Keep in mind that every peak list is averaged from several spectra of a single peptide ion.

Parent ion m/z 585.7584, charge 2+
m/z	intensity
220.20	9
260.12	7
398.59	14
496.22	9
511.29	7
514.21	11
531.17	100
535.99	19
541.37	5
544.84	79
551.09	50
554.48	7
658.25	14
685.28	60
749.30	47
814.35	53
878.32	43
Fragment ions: 531.17 is y4; 749.30 is y6 +M[Oxidation]A; 878.32 is y7 +E; 514.21 is y4-17; 551.09 is b4-18; 541.37 is a4
ID: EYEM[Oxidation]ALQDR
Assignment confidence: 90%
Modified residues: oxidation on M4
Chemical formula: C48H75N13O19S
Monoisotopic mass: 1169.5023 Da
Order not shown by the fragments: E1-Y2, M4-A5, L6-R9

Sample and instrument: Source organism: Zea mays. Precursor fragmentation: HCD. Fragment masses are of low resolution, good to about 0.5 m/z.